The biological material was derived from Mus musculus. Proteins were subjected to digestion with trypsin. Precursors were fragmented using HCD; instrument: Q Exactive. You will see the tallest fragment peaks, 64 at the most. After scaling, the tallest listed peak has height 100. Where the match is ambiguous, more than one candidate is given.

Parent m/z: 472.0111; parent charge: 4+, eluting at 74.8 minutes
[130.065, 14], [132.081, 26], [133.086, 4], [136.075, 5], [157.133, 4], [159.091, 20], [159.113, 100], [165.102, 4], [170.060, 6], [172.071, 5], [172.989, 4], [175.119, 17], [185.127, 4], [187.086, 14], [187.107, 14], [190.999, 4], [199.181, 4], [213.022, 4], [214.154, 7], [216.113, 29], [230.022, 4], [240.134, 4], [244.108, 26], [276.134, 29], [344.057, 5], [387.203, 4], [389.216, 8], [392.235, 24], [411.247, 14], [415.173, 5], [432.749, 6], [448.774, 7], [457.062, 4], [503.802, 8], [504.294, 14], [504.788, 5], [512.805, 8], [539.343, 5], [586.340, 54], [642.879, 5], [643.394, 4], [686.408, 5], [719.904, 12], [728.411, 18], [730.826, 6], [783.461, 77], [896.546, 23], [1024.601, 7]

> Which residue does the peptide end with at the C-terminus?
Residue: arginine (R).

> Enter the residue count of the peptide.
Number of residues: 16.

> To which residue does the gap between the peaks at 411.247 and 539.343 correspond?
They sit 128.096 apart, and that matches lysine (K) (residue mass 128.095).

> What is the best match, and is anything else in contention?
SVGWGNIFQLPFKHVR, probability 99%

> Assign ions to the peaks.
- imm W, 159.091
- a2, 159.113
- int(GN), 172.071
- y1, 175.119
- b2, 187.107
- int(GW-CO), 216.113
- int(GW), 244.108
- int(FQ), 276.134
- int(IFQ), 389.216
- y6++, 392.235
- y3, 411.247
- int(GWGN), 415.173
- y7++, 448.774
- y8-NH3++, 504.294
- y8++, 512.805
- y4, 539.343
- y9++, 586.340
- y10++, 642.879
- y5, 686.408
- y12-NH3++, 719.904
- y12++, 728.411
- y6, 783.461
- y7, 896.546
- y8, 1024.601

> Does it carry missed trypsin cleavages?
Count: 1. Location: after K13.

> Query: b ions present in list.
b2.

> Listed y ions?
y1, y3, y4, y5, y6, y7, y8, y9, y10 and y12.

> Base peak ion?
The peak at m/z 159.113 is a2: the first 2 residues (SV), charge 1+, minus CO.